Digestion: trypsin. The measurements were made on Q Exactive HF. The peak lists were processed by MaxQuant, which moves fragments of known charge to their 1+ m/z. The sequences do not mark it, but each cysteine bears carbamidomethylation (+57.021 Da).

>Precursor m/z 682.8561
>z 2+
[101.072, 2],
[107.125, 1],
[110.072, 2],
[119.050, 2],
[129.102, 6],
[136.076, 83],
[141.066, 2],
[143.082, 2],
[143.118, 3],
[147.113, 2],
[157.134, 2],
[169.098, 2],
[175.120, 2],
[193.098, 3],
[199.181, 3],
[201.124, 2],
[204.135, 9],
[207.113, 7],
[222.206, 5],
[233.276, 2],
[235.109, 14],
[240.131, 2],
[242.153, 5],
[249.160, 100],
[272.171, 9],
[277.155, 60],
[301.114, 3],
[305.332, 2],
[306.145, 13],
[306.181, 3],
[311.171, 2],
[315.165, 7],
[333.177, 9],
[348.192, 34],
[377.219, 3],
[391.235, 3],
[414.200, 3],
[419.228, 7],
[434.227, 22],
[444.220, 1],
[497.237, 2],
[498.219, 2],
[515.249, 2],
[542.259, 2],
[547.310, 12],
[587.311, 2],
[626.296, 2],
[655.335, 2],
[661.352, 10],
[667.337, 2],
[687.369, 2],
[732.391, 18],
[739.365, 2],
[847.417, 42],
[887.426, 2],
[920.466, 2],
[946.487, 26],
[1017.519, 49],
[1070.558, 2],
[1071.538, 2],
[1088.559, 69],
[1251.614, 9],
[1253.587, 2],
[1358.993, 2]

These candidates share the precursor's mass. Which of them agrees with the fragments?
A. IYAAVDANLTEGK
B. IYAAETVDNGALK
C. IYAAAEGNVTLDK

Answer: A
b and y ions matched to peaks: 15 for A, 8 for B and 8 for C.

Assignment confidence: 99%
Fragment assignments: y1-H2O+ = 129.102, imm Y = 136.076, int. AA = 143.082, y1+ = 147.113, y2+ = 204.135, int. YA-CO = 207.113, int. YA = 235.109, a2+ = 249.160, b2+ = 277.155, int. DAN = 301.114, int. YAA = 306.145, y3-H2O+ = 315.165, y3+ = 333.177, b3+ = 348.192, a4+ = 391.235, int. DANL = 414.200, b4+ = 419.228, y4+ = 434.227, y5+ = 547.310, y6+ = 661.352, y7+ = 732.391, y8+ = 847.417, y9+ = 946.487, y10+ = 1017.519, y11-H2O+ = 1070.558, y11-NH3+ = 1071.538, y11+ = 1088.559, y12+ = 1251.614